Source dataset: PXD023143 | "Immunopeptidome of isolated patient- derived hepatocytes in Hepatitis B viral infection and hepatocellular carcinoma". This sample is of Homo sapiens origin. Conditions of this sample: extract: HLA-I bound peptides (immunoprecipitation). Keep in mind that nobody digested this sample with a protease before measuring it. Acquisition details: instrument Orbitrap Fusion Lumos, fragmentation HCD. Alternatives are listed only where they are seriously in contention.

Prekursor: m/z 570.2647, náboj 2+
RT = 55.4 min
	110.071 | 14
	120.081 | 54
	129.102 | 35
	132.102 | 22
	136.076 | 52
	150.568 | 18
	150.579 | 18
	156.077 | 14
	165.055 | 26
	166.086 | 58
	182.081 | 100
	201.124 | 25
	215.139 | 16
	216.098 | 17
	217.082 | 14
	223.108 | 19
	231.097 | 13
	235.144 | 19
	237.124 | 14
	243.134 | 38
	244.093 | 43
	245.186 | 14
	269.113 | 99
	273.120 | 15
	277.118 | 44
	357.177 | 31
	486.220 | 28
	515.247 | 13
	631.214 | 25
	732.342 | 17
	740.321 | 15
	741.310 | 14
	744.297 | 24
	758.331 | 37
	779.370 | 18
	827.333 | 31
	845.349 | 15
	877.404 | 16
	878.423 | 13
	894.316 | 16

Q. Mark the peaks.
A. y1 +Y (182.081), y2 +S (269.113), b2 +NE (244.093), b3 +L (357.177), b4 +E (486.220), b7 +SGQ (758.331), y8-H2O (878.423), b7-H2O (740.321), b7-NH3 (741.310), a2 (216.098), int IS (201.124), int EL-CO (215.139), int ES (217.082), int EL (243.134), int SGQ (273.120), imm Y (136.076)

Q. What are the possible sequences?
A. NELESGQISY [firm]

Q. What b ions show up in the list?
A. b2, b3, b4 and b7.

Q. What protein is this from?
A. Desmoplakin (DSP, P15924), residues 2234 to 2243.